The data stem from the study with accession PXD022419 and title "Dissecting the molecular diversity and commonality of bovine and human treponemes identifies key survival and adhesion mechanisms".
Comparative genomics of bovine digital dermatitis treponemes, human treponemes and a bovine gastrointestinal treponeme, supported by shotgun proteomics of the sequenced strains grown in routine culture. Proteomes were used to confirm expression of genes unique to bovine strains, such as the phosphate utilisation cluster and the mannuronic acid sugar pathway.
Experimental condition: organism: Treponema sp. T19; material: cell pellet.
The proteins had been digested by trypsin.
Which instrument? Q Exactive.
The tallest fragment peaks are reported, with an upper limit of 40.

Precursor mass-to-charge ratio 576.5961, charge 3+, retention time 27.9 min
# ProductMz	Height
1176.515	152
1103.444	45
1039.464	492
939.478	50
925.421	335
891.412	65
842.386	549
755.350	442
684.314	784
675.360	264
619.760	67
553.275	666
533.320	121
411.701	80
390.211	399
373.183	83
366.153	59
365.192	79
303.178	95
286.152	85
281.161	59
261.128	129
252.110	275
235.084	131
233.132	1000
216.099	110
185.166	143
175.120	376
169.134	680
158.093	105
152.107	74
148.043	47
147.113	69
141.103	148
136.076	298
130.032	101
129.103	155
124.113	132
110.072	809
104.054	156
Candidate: M(+15.99)IINHNM(+15.99)SAMYSQR
Posterior probability: 0.99
Molecular formula: C70H114N22O23S3
Explained intensity: 77%
Protein match: Flagellin (HMPREF9195_00385, A0AA87NND2)
Location: 1-14
Residues the ladder does not order: M1-I2, I3-M7
Ion assignments: 104.054: imm(M), 110.072: imm(H), 136.076: imm(Y), 158.093: y1-NH3, 175.120: y1, 216.099: internal SQ, 233.132: a2, 252.110: internal NH, 261.128: b2, 286.152: y2-NH3, 303.178: y2, 365.192: internal INH, 366.153: internal NHN, 373.183: y3-NH3, 390.211: y3, 553.275: y4, 675.360: b6-CH4SO, 684.314: y5, 755.350: y6, 842.386: y7, 925.421: y8-CH4SO, 1039.464: y9-CH4SO